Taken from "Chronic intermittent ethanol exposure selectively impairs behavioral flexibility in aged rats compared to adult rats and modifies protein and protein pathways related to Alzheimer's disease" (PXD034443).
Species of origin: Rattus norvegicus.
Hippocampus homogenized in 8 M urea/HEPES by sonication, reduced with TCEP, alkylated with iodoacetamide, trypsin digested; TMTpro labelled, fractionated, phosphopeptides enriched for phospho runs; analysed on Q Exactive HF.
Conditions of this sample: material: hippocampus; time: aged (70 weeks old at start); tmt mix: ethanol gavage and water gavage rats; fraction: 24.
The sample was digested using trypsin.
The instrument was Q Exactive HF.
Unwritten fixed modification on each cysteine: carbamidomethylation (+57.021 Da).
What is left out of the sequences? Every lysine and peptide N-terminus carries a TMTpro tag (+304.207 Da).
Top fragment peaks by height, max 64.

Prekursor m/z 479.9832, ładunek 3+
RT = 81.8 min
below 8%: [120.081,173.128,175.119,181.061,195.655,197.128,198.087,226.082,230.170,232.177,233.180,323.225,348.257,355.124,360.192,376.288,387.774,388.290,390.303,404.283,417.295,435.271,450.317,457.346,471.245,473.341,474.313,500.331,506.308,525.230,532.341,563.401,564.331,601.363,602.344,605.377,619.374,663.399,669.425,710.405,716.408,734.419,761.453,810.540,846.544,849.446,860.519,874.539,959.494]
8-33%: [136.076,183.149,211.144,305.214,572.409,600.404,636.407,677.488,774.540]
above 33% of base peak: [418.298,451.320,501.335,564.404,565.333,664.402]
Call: LM[+15.9949]VPLLK [very high, 99%]
PTMs: oxidation on M2
Chemical formula: C55[13C]14H122N10[15N]4O15S
Calculated mass: 1436.9286 Da
Error: -0.6 ppm
Cleavages seen: 6 of 6
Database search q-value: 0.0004
Order not shown by the fragments: none
Assigned peaks: 565.333 is b2; 664.402 is b3; 564.404 is y2; 418.298 is b1; 451.320 is y1; 501.335 is b2-CH4SO; 183.149 is internal PL-CO; 774.540 is y4; 677.488 is y3; 636.407 is a3; 211.144 is internal PL; 600.404 is b3-CH4SO; 305.214 is intact tag; 874.539 is b5; 390.303 is a1; 387.774 is y4++; 197.128 is internal VP; 846.544 is a5; 810.540 is b5-CH4SO; 474.313 is precursor-NH3+++; 761.453 is b4